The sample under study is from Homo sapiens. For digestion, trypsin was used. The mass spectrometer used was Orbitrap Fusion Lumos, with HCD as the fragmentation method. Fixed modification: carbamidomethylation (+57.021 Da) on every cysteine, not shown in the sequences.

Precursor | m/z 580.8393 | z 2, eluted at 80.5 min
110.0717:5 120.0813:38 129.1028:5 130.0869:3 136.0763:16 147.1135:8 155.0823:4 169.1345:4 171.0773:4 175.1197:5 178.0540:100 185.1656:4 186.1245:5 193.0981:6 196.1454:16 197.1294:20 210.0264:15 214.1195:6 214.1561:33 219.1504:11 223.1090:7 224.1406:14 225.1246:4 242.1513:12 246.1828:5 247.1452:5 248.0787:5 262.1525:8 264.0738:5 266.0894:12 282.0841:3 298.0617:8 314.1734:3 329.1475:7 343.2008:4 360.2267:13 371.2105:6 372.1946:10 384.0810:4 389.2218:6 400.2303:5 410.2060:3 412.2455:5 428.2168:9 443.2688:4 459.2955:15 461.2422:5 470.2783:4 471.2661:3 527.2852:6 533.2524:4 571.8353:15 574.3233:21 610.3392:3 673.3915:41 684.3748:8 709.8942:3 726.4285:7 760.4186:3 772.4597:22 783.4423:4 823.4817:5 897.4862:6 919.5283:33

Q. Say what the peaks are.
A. 673.3915: y6 | 120.0813: F immonium | 919.5283: y8 | 214.1561: a2 | 772.4597: y7 | 574.3233: y5 | 459.2955: y4 | 571.8353: precursor-H2O 2+ | 224.1406: b2-H2O | 360.2267: y3 | 242.1513: b2 | 219.1504: internal FV-CO | 372.1946: b3-NH3 | 428.2168: internal VDVN | 147.1135: y1 | 684.3748: b6-H2O | 329.1475: internal DVN | 389.2218: b3 | 897.4862: b8-H2O | 371.2105: b3-H2O | 214.1195: internal VN | 186.1245: internal VN-CO | 246.1828: y2 | 129.1028: y1-H2O | 247.1452: internal FV | 461.2422: internal FVVD | 343.2008: y3-NH3 | 470.2783: b4-H2O | 783.4423: b7-H2O | 225.1246: b2-NH3 | 314.1734: internal VVD | 130.0869: y1-NH3 | 471.2661: b4-NH3

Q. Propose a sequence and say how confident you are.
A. QLFVVDVNVK
Reliability: firm, 99%